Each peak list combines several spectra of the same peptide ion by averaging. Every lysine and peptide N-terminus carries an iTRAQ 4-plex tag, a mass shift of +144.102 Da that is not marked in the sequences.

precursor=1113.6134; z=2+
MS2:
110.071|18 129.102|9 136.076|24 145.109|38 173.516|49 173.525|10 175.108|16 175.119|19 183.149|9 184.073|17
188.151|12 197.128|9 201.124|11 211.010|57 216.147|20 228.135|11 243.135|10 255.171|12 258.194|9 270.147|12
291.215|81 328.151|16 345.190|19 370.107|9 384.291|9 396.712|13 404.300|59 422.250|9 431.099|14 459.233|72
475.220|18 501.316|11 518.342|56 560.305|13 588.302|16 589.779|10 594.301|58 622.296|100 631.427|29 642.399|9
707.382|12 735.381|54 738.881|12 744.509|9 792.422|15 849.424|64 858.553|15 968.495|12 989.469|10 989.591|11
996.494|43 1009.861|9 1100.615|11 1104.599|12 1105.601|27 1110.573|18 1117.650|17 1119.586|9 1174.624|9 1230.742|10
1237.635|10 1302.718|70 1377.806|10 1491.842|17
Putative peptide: AENYLNFLQMNLLNLK
Chance of being right: 0.99
Chemical formula: C96[13C]6H164N24[15N]2O27S; Theoretical neutral mass: 2225.2122 Da; Explained intensity: 59%; Residues whose order the peaks leave open: none
Peak annotations: 136.076 (Imm-Y); 145.109 (intact tag); 188.151 (a1); 216.147 (b1); 228.135 (internal LN); 291.215 (y1); 345.190 (b2); 404.300 (y2); 459.233 (b3); 501.316 (y3-NH3); 518.342 (y3); 594.301 (a4); 622.296 (b4); 631.427 (y4); 707.382 (a5); 735.381 (b5); 744.509 (y5); 849.424 (b6); 858.553 (y6); 968.495 (a7); 989.591 (y7); 996.494 (b7); 1117.650 (y8); 1230.742 (y9); 1237.635 (b9); 1377.806 (y10); 1491.842 (y11)

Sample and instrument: The sample originates from Plasmodium falciparum. Fragmentation type: HCD.